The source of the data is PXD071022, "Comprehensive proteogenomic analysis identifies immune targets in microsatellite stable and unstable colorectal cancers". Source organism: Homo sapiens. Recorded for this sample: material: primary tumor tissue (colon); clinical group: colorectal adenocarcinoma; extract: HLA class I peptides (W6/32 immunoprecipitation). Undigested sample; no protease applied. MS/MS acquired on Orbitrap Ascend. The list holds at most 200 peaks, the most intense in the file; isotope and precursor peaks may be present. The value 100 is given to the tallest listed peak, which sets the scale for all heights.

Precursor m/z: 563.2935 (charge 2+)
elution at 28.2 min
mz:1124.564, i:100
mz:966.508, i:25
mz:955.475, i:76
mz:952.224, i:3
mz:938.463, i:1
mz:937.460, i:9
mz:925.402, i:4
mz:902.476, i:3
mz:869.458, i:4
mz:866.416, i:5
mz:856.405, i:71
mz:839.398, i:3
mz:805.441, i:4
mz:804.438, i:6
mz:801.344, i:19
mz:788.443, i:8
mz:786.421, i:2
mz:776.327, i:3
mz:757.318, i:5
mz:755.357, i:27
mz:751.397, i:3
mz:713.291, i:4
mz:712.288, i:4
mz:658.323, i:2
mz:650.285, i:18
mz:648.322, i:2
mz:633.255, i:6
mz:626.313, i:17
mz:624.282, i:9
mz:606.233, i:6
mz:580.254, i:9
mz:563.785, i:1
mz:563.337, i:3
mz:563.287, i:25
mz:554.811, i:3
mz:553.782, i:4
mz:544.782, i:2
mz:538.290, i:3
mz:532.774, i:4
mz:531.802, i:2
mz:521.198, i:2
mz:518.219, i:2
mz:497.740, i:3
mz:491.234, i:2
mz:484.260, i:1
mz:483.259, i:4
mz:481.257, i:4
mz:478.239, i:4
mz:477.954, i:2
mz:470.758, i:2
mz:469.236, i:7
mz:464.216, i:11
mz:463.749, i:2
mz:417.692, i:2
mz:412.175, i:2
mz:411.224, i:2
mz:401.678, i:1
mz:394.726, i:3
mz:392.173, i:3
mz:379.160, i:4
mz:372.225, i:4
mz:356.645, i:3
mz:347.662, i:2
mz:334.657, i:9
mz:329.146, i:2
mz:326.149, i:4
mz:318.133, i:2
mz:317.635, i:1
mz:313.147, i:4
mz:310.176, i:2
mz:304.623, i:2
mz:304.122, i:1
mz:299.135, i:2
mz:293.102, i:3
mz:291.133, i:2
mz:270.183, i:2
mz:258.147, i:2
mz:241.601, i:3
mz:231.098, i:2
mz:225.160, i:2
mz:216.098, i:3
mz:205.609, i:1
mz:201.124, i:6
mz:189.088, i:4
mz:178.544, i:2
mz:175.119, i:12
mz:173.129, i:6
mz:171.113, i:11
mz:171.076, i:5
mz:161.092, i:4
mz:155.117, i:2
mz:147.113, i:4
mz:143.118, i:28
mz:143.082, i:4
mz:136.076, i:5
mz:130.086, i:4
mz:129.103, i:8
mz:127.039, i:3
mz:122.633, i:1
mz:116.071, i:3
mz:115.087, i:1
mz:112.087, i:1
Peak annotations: 129.103 = y1-H2O, 130.086 = y1-NH3, 136.076 = immonium Y, 143.118 = a2, 147.113 = y1, 171.113 = b2, 270.183 = b3, 310.176 = y2, 411.224 = y3, 469.236 = y8-H2O++, 478.239 = y8++, 626.313 = y5, 755.357 = y6, 856.405 = y7, 937.460 = y8-H2O, 938.463 = y8-H2O M+1, 955.475 = y8
Sequences that fit:
#1 AVVTESQTYK: confident
Formula: C49H80N12O18
Precursor error: +1.0 ppm
Intensity explained: 37%
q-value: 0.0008
Taxon: Homo sapiens
Order taken from the database: A1-V2, S6-Q7